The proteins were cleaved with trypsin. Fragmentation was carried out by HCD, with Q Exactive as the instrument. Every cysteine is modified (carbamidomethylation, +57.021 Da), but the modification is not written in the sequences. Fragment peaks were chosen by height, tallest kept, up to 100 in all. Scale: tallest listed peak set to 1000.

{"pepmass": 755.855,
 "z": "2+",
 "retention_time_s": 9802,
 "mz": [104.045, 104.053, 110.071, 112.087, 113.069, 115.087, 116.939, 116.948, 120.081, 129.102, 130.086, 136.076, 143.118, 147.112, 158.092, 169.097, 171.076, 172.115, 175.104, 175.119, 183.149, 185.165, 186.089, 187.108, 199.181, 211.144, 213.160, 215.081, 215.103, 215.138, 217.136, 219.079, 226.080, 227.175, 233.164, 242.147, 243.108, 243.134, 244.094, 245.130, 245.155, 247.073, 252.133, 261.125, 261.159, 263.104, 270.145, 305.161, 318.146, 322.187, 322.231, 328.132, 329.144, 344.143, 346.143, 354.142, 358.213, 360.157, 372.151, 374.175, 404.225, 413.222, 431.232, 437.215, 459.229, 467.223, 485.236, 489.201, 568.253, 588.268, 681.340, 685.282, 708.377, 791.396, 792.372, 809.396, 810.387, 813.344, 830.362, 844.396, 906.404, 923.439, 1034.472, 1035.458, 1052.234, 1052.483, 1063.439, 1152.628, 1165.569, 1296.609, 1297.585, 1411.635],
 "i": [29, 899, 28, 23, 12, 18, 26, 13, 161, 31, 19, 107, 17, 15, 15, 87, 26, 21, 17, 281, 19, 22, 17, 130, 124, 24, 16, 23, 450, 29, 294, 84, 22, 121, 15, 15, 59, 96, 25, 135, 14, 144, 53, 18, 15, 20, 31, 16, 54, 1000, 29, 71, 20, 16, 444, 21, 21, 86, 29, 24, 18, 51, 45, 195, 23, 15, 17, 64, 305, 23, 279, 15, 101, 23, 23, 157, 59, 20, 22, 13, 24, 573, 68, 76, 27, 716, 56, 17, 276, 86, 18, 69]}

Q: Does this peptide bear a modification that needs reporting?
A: No modification to report.

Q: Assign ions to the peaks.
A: 175.119 is y_1+, 322.187 is y_2+, 437.215 is y_3+, 568.253 is y_4+, 681.340 is y_5+, 809.396 is y_6+, 923.439 is y_7+, 1052.483 is y_8+, 1165.569 is y_9+, 1296.609 is y_10+, 1411.635 is y_11+, 215.103 is b_2+, 346.143 is b_3+, 459.229 is b_4+, 588.268 is b_5+, 158.092 is y_1-NH3+, 305.161 is y_2-NH3+, 791.396 is y_6-H2O+, 792.372 is y_6-NH3+, 1034.472 is y_8-H2O+, 1035.458 is y_8-NH3+, 328.132 is b_3-H2O+, 685.282 is b_6-NH3+, 813.344 is b_7-NH3+, 187.108 is a_2+, 318.146 is a_3+, 431.232 is a_4+, 215.138 is internal LE-CO, 217.136 is internal ML-CO, 219.079 is internal DM-CO, 243.108 is internal NQ, 243.134 is internal LE, 244.094 is internal EN, 245.130 is internal ML, 247.073 is internal DM, 263.104 is internal DF, 354.142 is internal ENQ-H2O, 360.157 is internal DML, 372.151 is internal ENQ, 374.175 is internal MLE, 485.236 is internal LENQ, 489.201 is internal DMLE, 104.053 is imm M, 112.087 is imm R-NH3, 120.081 is imm F

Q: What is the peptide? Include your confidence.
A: VDMLENQIMDFR [very high, 99%]

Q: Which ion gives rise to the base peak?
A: Identity of m/z 322.187: y_2+ - the last 2 residues (FR), charge 1+.

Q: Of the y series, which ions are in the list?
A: y1, y2, y3, y4, y5, y6, y7, y8, y9, y10 and y11.

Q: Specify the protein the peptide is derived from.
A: Glutathione S-transferase (LOC115490595, A0A674HNZ9), residues 208 to 219.

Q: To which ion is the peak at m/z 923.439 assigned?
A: m/z 923.439, ion y_7+, the last 7 residues (NQIMDFR), charge 1+.